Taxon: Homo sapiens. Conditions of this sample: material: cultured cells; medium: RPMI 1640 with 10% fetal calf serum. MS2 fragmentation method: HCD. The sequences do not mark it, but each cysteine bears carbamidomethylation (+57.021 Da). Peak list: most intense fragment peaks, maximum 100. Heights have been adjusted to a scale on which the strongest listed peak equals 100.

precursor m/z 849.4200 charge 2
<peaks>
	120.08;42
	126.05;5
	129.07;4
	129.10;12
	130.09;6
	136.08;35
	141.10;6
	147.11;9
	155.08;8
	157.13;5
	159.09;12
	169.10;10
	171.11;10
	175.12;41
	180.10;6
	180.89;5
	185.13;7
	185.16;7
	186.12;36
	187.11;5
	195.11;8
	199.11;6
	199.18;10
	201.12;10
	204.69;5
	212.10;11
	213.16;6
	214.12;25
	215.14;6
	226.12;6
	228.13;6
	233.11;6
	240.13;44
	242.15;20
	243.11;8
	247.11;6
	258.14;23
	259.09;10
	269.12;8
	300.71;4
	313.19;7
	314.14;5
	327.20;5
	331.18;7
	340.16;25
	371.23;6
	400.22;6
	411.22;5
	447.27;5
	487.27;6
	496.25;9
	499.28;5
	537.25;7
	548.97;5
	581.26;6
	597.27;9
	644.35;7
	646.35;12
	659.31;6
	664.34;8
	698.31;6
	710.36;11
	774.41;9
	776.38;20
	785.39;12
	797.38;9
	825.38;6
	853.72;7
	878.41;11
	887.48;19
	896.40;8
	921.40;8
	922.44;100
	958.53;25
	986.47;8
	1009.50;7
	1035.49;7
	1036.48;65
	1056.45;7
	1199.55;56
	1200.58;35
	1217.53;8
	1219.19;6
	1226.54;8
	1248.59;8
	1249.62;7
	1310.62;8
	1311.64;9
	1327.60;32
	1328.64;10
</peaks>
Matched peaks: y1 +R at 175.12 | y4 +YCV at 597.27 | y5 +L at 710.36 | y6 +D at 825.38 | y7 +P at 922.44 | y8 +N at 1036.48 | y9 +Y at 1199.55 | y10 +Q at 1327.60 | b2 +VS at 187.11 | b3 +A at 258.14 | b4 +L at 371.23 | b5 +Q at 499.28 | b7 +YN at 776.38 | b2-H2O at 169.10 | b3-H2O at 240.13 | internal AL-CO at 157.13 | internal AL at 185.13 | internal NP at 212.10 | internal LQ at 242.15 | internal ALQ at 313.19 | Imm-Y at 136.08
Candidate peptides:
1. VSALQYNPDLYCVR (99%)
Mods: only the fixed ones | Theoretical neutral mass: 1696.8243 Da | Error: +0.7 ppm | Matched intensity: 44% | Protein: UDP-N-acetylglucosamine--peptide N-acetylglucosaminyltransferase 110 kDa subunit (OGT, O15294) | Position in protein: 147-160 | Precursor neutral mass: 1696.825 Da | Order not shown by the fragments: V1-S2, Y11-V13